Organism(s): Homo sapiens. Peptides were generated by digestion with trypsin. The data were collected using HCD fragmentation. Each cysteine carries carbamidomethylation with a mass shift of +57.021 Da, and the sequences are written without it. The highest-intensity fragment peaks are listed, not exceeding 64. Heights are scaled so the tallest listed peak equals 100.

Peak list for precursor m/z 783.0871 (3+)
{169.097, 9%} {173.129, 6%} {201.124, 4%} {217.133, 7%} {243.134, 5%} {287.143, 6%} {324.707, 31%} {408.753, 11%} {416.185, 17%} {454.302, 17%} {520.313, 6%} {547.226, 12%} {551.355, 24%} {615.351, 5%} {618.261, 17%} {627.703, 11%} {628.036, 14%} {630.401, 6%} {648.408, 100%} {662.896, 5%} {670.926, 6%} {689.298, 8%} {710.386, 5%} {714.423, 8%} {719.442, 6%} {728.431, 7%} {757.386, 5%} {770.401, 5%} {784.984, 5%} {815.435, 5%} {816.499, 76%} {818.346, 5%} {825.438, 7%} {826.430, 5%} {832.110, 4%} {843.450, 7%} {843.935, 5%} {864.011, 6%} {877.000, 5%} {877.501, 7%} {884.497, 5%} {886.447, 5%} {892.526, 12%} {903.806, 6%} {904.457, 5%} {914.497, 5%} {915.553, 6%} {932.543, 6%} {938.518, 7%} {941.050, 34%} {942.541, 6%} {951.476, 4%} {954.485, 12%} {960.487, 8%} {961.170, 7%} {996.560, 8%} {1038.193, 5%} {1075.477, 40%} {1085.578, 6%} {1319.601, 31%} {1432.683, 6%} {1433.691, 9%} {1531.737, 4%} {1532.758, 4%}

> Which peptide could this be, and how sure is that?
- (+42.01)-MIEMAAEKEPFLVPAPPPPLK (confident)

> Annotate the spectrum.
648.408 y6, 816.499 y8, 1075.477 b9, 324.707 y6++, 1319.601 b11, 551.355 y5, 454.302 y4, 618.261 b5, 416.185 b3, 547.226 b4, 408.753 y8++, 169.097 int PA, 1433.691 b12 isotope, 689.298 b6, 719.442 y7, 287.143 b2, 1432.683 b12, 818.346 b7, 243.134 int IE, 1531.737 b13

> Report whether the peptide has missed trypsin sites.
The count is 1, after K8.

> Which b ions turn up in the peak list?
b2, b3, b4, b5, b6, b7, b9, b11, b12 and b13.

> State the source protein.
7SK snRNA methylphosphate capping enzyme (MEPCE, Q7L2J0), residues 1 to 21.